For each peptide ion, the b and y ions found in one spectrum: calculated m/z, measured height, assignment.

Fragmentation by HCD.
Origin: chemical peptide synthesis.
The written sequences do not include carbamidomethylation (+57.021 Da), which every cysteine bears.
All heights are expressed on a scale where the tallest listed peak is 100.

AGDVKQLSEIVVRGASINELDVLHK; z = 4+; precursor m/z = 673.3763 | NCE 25
147.113 20 y1+
244.093 28 b3+
284.172 14 y2+
300.161 17 b6++
343.161 13 b4+
362.721 25 y6++
397.256 16 y3+
400.219 12 b8++
427.243 9 y7++
464.740 14 b9++
484.264 45 y8++
496.324 17 y4+
521.282 14 b10++
570.817 9 b11++
584.322 8 y10++
588.344 20 y16+++
611.351 100 y5+
656.357 32 b19+++
660.369 17 y18+++
698.401 22 b13++
712.399 11 b7+
724.435 65 y6+
726.402 10 y13++
762.431 25 b15++
775.936 21 y14++
805.947 73 b16++
816.471 10 y22+++
825.470 32 y15++
853.478 56 y7+
862.489 62 b17++
882.012 20 y16++
919.510 51 b18++
928.473 23 b9+
967.521 20 y8+
984.031 56 b19++

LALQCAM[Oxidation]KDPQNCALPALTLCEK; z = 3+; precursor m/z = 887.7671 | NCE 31
147.113 4 y1+
185.128 18 b2+
298.213 5 b3+
426.271 4 b4+
436.186 14 y3+
466.250 13 y8++
549.270 8 y4+
586.302 3 b5+
636.807 3 b11++
650.318 14 y5+
693.829 4 b12++
763.402 8 y6+
773.844 8 b13++
804.374 3 b7+
807.903 5 y14++
809.363 3 b14++
834.439 8 y7+
929.464 4 y16++
931.492 100 y8+
1044.576 14 y9+
1047.496 16 b9+
1115.613 8 y10+
1118.515 4 y19++
1275.644 5 y11+
1386.650 3 b12+
1389.687 5 y12+

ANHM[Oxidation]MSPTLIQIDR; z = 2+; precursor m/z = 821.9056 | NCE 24
175.119 27 y1+
290.146 13 y2+
323.146 54 b3+
470.182 20 b4+
531.289 18 y4+
601.222 21 b5+
644.373 21 y5+
688.254 23 b6+
729.366 100 y12++
955.557 54 y8+
1042.589 44 y9+
1173.630 59 y10+
1320.665 39 y11+

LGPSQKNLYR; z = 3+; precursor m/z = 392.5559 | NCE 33
171.113 25 b2+
175.119 81 y1+
338.182 45 y2+
451.266 31 y3+
454.751 54 y7++
483.256 7 b5+
503.277 63 y8++
531.788 100 y9++
565.309 62 y4+
693.404 54 y5+
725.394 6 b7+
821.463 27 y6+
908.495 55 y7+

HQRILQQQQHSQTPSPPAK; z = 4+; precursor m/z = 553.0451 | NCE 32
147.113 48 y1+
218.150 11 y2+
298.674 20 y6++
315.203 23 y3+
324.701 10 b5++
388.730 15 b6++
412.255 100 y4+
433.234 30 b10+++
452.759 12 b7++
462.245 46 b11+++
504.931 47 b12+++
516.789 26 b8++
521.262 10 y14+++
538.613 68 b13+++
580.818 56 b9++
589.302 10 y11++
596.340 76 y6+
599.975 59 b15+++
632.326 10 b16+++
648.394 10 b5+
649.347 24 b10++
691.371 38 y18+++
692.863 22 b11++
697.388 32 y7+
756.893 26 b12++
776.453 8 b6+
807.416 40 b13++
825.446 11 y8+
899.459 32 b15++
912.479 30 y9+
1032.570 11 b8+
1160.628 7 b9+

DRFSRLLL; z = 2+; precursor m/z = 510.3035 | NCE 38
132.102 15 y1+
245.186 10 y2+
272.135 9 b2+
331.672 29 b5++
388.214 7 b6++
419.204 4 b3+
444.756 11 b7++
452.790 100 y7++
506.236 5 b4+
514.371 2 y4+
601.403 15 y5+
662.337 1 b5+
748.472 30 y6+